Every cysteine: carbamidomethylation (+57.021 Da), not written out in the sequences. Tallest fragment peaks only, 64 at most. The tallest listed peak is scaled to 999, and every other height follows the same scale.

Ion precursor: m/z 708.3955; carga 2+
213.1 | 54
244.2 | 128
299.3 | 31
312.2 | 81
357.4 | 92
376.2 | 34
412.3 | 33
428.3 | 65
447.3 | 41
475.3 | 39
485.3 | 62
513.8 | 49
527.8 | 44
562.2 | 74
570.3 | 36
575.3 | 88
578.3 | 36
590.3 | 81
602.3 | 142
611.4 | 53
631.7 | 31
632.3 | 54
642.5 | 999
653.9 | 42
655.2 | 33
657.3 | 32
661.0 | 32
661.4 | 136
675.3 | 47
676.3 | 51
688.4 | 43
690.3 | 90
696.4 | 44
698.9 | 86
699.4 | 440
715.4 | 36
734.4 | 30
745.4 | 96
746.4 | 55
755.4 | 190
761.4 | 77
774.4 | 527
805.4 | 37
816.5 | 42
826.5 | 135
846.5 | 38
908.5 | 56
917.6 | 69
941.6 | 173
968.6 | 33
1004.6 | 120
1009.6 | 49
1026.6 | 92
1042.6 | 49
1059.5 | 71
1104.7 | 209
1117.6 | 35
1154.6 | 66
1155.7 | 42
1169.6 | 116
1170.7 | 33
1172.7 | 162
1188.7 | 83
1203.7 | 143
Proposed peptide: QVALSTALM[Oxidation]GALPK, 99%
Elemental formula: C62H110N16O19S
Error: -6.3 ppm
Cleavages seen: 11 of 13
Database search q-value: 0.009
Species: Prymnesium parvum
Stretches of unproven order: Q1-V2, P13-K14
Annotated peaks: y2 (244.2); y3 (357.4); y4 (428.3); y5 (485.3); y6 (632.3); y7 (745.4); y8 (816.5); y9 (917.6); y10 (1004.6); y11 (1117.6); y12 (1188.7); b3 (299.3); b4 (412.3); b11 (1059.5); b12 (1172.7); b11-NH3 (1042.6); b12-H2O (1154.6); precursor-H2O^2 (699.4); y7+i (746.4)

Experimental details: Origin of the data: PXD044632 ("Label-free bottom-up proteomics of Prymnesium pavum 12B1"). Sample: Prymnesium parvum. The sample: strain: 12B1; material: lyophilized cell pellet; extract: tryptic peptides (urea/SDS lysate). The peptides come from proteins digested with trypsin. MS/MS on Orbitrap Fusion, fragmentation by CID. Fragment m/z values are accurate only to about 0.5.